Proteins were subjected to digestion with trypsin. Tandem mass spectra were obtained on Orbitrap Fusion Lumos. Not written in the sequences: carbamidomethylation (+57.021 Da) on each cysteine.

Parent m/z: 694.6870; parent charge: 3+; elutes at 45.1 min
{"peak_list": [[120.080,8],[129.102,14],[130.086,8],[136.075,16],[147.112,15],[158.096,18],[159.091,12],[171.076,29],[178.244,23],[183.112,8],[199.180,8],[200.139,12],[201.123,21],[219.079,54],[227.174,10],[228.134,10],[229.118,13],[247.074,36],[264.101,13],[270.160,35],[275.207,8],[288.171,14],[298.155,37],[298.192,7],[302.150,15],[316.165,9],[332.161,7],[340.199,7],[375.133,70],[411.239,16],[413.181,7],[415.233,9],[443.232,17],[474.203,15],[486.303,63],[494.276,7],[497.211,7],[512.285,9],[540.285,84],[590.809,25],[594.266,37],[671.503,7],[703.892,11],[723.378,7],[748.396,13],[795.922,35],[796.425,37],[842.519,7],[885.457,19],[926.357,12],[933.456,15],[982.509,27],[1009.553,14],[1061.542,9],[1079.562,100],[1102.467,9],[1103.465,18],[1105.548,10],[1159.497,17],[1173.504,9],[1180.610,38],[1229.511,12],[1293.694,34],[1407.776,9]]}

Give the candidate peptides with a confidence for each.
DMQVW(ox)IITPPHFDPNKK
P(correct): 0.98

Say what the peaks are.
immonium F = 120.080, y(1)-H2O = 129.102, y(1)-NH3 = 130.086, y(1) = 147.112, immonium W = 159.091, int. II-CO = 199.180, int. QV-CO = 200.139, a(2) = 219.079, int. II = 227.174, int. QV = 228.134, b(2) = 247.074, y(2) = 275.207, int. W(ox)I-CO = 288.171, int. VW(ox) = 302.150, int. W(ox)I = 316.165, int. PNK = 340.199, b(3) = 375.133, int. VW(ox)I = 415.233, y(7)++ = 443.232, b(4) = 474.203, y(4) = 486.303, int. PHFD = 497.211, y(9)++ = 540.285, y(10)++ = 590.809, int. PPHFD = 594.266, y(12)++ = 703.892, y(6) = 748.396, y(13)-H2O++ = 795.922, y(13)-H2O++ isotope = 796.425, y(7) = 885.457, y(8) = 982.509, y(9)-H2O = 1061.542, y(9) = 1079.562, y(10) = 1180.610, y(11) = 1293.694